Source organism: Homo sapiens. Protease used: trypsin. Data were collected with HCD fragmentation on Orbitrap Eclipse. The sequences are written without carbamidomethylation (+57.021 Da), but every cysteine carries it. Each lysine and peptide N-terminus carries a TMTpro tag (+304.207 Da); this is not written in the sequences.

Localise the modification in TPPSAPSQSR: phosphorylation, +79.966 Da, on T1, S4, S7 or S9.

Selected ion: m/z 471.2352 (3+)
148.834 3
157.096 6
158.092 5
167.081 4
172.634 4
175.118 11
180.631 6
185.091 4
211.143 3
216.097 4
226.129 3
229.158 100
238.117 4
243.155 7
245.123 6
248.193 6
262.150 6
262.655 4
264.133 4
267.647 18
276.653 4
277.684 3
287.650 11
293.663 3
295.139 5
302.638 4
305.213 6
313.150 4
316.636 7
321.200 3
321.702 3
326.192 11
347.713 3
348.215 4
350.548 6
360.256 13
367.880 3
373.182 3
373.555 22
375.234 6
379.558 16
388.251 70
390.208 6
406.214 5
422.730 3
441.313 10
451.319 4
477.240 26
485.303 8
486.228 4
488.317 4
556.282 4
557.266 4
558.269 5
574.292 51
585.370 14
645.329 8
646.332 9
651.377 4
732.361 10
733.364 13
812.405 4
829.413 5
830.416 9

The ion evidence from b(1)+ at 486.228, y(7)+ at 732.361 and y(8)+ at 829.413 matches a modified T1 and not a modification on S4. Evidence: y(5)++ at 287.650, y(4)+ at 477.240 and y(5)+ at 574.292. Fits T1. Does not fit S7. ion(s): y(5)++ at 287.650, y(4)+ at 477.240 and y(5)+ at 574.292 | fits: T1 | does not fit: S9. The modification is located at T1, i.e. T[+79.9663]PPSAPSQSR.

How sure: 0.99
Peak identities: 158.092 -> y(1)-NH3+; 175.118 -> y(1)+; 245.123 -> y(2)-NH3+; 262.150 -> y(2)+; 287.650 -> y(5)++; 295.139 -> internal PSQ-H2O; 305.213 -> whole tag; 313.150 -> internal PSQ; 373.182 -> y(3)-NH3+; 390.208 -> y(3)+; 477.240 -> y(4)+; 485.303 -> b(2)-H3PO4+; 486.228 -> b(1)+; 556.282 -> y(5)-H2O+; 557.266 -> y(5)-NH3+; 574.292 -> y(5)+; 645.329 -> y(6)+; 732.361 -> y(7)+; 829.413 -> y(8)+